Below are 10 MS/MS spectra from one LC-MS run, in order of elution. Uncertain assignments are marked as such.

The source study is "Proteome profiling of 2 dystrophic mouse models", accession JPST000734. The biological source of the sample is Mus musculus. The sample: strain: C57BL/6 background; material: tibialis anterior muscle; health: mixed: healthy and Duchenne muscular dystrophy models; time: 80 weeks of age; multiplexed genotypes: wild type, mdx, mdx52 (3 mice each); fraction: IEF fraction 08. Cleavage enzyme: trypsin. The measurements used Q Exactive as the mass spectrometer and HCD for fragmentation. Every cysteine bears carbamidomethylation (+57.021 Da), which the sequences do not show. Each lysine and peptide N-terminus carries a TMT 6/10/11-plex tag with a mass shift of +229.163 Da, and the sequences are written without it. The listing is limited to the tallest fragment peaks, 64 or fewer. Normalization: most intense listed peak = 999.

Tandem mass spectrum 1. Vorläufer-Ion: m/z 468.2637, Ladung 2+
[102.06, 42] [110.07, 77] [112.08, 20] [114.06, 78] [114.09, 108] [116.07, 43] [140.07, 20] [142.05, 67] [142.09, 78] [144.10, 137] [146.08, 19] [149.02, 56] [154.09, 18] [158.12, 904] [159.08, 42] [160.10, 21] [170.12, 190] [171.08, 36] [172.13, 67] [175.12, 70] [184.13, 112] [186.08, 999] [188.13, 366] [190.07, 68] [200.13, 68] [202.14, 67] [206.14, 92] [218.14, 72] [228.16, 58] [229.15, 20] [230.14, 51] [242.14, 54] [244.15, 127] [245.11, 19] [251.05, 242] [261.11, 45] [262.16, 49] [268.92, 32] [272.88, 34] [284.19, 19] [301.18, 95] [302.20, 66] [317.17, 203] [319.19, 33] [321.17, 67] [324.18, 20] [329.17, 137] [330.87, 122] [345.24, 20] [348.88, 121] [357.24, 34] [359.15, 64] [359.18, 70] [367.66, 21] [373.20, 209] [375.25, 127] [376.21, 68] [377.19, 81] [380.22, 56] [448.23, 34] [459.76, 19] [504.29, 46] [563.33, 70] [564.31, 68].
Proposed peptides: no peptide assigned

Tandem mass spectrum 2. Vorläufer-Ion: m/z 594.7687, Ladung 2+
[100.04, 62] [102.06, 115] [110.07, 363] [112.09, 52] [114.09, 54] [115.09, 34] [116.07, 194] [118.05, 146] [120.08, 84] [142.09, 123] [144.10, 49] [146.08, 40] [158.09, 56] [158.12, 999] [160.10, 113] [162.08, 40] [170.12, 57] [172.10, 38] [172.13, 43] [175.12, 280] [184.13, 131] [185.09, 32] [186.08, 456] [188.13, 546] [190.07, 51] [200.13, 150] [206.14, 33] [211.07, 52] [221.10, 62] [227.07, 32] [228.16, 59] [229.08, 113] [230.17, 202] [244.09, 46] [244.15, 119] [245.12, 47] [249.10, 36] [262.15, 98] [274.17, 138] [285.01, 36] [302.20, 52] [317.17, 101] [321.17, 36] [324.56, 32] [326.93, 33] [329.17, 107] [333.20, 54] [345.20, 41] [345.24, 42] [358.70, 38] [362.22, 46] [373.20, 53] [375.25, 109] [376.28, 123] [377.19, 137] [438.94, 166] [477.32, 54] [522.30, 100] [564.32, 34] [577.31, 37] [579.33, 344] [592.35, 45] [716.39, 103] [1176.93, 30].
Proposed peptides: no peptide assigned

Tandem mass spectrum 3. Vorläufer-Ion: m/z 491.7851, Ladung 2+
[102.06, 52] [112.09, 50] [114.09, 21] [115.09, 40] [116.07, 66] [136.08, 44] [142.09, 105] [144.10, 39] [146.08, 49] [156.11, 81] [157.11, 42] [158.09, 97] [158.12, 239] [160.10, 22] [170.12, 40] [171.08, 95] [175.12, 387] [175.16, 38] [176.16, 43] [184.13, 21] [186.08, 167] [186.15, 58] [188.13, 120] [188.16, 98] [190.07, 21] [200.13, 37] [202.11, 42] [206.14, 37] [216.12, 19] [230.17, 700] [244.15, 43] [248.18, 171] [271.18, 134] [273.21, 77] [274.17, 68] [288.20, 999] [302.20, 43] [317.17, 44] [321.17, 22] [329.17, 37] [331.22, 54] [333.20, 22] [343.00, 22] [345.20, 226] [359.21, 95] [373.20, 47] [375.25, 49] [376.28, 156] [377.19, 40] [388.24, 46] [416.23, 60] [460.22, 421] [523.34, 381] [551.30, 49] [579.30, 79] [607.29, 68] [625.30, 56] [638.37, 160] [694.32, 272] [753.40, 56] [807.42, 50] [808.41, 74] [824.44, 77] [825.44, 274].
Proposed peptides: unassigned

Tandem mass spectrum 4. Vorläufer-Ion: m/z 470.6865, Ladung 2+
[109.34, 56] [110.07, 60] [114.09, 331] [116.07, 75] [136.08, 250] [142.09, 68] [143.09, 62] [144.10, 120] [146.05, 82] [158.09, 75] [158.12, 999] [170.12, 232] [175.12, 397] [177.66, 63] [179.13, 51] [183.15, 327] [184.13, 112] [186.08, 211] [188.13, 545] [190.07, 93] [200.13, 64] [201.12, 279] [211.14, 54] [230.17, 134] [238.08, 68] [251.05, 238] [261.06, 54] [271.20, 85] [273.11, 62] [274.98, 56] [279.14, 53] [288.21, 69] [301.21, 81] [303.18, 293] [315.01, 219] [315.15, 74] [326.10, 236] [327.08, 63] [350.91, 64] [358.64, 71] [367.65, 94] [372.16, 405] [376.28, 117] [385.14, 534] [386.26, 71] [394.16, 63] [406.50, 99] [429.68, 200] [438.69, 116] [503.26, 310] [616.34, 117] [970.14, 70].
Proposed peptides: none found

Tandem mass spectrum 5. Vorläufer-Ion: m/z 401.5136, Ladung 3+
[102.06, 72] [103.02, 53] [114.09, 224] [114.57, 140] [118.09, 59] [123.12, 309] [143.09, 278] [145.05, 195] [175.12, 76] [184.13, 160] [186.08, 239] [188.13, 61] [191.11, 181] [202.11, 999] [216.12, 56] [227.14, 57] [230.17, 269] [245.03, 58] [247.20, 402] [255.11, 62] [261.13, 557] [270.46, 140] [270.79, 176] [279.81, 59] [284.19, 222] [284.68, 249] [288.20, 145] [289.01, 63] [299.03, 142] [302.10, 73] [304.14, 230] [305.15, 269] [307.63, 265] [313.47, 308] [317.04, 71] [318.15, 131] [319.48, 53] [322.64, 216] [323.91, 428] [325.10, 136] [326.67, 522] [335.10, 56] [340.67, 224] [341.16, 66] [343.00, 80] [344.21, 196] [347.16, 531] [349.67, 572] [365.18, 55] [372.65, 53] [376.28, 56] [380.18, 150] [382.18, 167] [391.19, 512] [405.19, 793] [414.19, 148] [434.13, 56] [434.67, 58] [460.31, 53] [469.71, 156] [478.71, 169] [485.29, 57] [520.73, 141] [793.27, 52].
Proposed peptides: unassigned

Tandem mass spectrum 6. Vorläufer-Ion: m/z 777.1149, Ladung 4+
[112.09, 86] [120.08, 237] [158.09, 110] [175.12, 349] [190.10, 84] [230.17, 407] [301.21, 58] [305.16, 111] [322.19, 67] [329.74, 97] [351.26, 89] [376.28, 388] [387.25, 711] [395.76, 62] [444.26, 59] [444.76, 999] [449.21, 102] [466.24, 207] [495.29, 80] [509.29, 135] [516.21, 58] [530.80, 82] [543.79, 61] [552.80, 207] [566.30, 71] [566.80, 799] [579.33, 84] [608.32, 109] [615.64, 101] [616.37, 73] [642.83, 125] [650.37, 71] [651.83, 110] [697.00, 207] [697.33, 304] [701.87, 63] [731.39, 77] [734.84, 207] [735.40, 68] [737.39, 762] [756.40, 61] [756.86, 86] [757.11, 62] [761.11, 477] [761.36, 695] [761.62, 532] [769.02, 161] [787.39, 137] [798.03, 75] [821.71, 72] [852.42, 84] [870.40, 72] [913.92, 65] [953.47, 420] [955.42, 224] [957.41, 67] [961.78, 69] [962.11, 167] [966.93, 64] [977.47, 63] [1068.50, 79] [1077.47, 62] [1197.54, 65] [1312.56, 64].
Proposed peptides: {"AKDDEDM[+15.9949]SVGDRDEDTDSAIGSFR": "99%"}
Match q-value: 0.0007; Species: Mus musculus
Fragment matches: imm(R-17) = 112.09, imm(F) = 120.08, y(1)-17 = 158.09, y(1) = 175.12, intact tag = 230.17, b(1) = 301.21, y(2)-17 = 305.16, y(2) = 322.19, b(2)^2 = 329.74, b(3)^2 = 387.25, b(4)^2 = 444.76, y(4)-17 = 449.21, y(4) = 466.24, b(5)^2 = 509.29, internal DRDE = 516.21, b(6)^2 = 566.80, y(5) = 579.33, y(6) = 650.37, y(13)^2 = 734.84, y(7) = 737.39, precursor-64^4 = 761.11, precursor-64^4 13C = 761.36, precursor-64^4 13C2 = 761.62, y(8) = 852.42, y(16)^2 = 870.40, y(17)^2 = 913.92, y(9) = 953.47, y(10) = 1068.50, y(11) = 1197.54, y(12) = 1312.56

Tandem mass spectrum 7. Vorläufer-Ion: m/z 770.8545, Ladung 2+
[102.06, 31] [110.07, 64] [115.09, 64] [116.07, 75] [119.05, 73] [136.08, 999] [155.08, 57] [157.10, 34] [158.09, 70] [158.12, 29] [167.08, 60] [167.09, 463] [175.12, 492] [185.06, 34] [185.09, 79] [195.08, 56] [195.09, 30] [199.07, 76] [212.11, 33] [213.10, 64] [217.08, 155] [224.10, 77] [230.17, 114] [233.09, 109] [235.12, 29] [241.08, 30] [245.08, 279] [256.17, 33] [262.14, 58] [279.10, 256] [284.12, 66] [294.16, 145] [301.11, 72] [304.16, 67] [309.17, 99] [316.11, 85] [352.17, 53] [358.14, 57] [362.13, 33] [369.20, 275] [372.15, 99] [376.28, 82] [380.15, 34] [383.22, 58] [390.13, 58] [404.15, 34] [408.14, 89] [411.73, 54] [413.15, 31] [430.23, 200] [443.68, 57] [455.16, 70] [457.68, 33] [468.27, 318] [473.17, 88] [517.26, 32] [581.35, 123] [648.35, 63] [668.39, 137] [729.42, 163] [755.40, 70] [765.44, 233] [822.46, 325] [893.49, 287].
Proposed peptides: unassigned

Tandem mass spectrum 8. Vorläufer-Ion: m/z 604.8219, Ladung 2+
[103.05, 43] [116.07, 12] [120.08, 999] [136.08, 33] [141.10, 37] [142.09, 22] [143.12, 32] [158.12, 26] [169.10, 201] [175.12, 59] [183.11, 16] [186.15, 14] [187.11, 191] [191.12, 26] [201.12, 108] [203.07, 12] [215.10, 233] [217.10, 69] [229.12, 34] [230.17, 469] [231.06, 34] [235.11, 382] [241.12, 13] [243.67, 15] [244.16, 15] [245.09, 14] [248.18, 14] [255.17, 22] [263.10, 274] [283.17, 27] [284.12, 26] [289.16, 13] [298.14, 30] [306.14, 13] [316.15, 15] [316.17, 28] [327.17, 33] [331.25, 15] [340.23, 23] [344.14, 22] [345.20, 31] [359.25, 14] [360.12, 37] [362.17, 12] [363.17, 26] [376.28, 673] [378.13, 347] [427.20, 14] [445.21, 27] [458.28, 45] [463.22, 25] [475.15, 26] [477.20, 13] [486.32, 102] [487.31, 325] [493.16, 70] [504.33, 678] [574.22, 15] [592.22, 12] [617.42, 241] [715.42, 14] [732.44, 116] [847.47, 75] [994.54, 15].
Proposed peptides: no confident match

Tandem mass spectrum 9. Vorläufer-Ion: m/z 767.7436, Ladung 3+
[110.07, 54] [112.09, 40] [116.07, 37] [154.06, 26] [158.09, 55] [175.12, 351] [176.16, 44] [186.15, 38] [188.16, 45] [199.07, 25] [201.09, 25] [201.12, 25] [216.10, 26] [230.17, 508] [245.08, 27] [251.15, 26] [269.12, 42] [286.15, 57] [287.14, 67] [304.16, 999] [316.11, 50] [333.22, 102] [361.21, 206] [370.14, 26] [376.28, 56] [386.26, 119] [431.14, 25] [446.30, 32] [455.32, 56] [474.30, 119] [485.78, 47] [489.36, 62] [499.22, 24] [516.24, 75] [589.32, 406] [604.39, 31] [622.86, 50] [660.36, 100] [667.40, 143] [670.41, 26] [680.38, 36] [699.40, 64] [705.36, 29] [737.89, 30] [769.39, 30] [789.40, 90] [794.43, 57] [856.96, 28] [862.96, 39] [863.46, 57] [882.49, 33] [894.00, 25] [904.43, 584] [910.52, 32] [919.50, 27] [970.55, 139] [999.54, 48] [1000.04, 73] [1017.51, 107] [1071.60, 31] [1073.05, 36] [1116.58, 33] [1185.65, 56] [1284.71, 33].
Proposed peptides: {"MLDAEDIVNTPKPDER": "99%"}
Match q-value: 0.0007; Species: Mus musculus
Fragment matches: imm(R-17) = 112.09, y(1)-17 = 158.09, y(1) = 175.12, internal AE = 201.09, internal NT = 216.10, intact tag = 230.17, internal ED = 245.08, y(2)-18 = 286.15, y(2)-17 = 287.14, y(2) = 304.16, internal DAE = 316.11, a(1) = 333.22, b(1) = 361.21, internal DAED = 431.14, a(2) = 446.30, internal PK = 455.32, b(2) = 474.30, y(6)^2 = 485.78, y(4)-17 = 499.22, y(4) = 516.24, b(3) = 589.32, b(4) = 660.36, internal PKPD = 667.40, internal NTPK = 670.41, y(10)^2 = 699.40, b(5) = 789.40, y(13)^2 = 856.96, b(6) = 904.43, y(6) = 970.55, b(14)^2 = 999.54, b(14)^2 13C = 1000.04, b(7) = 1017.51, y(7) = 1071.60, b(8) = 1116.58, y(8) = 1185.65, y(9) = 1284.71

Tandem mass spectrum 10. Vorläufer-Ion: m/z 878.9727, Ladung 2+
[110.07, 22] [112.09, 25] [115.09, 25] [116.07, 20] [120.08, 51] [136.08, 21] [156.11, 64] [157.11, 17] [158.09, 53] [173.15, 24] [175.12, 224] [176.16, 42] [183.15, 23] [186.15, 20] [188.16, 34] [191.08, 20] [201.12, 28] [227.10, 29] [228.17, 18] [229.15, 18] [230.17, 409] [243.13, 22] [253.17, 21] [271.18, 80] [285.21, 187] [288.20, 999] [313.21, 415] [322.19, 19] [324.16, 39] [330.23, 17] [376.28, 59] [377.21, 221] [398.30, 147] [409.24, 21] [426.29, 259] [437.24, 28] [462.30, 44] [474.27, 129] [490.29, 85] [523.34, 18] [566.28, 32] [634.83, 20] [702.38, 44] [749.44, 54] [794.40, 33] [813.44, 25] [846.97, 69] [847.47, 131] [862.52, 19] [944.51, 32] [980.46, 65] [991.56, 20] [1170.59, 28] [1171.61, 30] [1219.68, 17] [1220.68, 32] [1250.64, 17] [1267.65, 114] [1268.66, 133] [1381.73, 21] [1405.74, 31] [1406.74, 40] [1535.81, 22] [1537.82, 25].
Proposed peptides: {"M[+15.9949]LPPEIELDADLR": "99%"}
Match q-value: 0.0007; Species: Mus musculus
Fragment matches: imm(R-17) = 112.09, y(1)-18 = 157.11, y(1)-17 = 158.09, y(1) = 175.12, internal PE = 227.10, intact tag = 230.17, internal EI = 243.13, y(2)-17 = 271.18, y(2) = 288.20, internal PPE = 324.16, b(1) = 377.21, b(2)-64 = 426.29, internal LPPE = 437.24, a(2) = 462.30, y(4) = 474.27, b(2) = 490.29, b(3)-64 = 523.34, internal PPEIE = 566.28, y(6) = 702.38, b(5)-64 = 749.44, b(5) = 813.44, precursor-64^2 = 846.97, precursor-64^2 13C = 847.47, b(6)-64 = 862.52, y(8) = 944.51, b(7)-64 = 991.56, y(10) = 1170.59, y(10) 13C = 1171.61, b(9)-64 = 1219.68, y(11) = 1267.65, y(11) 13C = 1268.66, b(11)-64 = 1405.74, b(11)-64 13C = 1406.74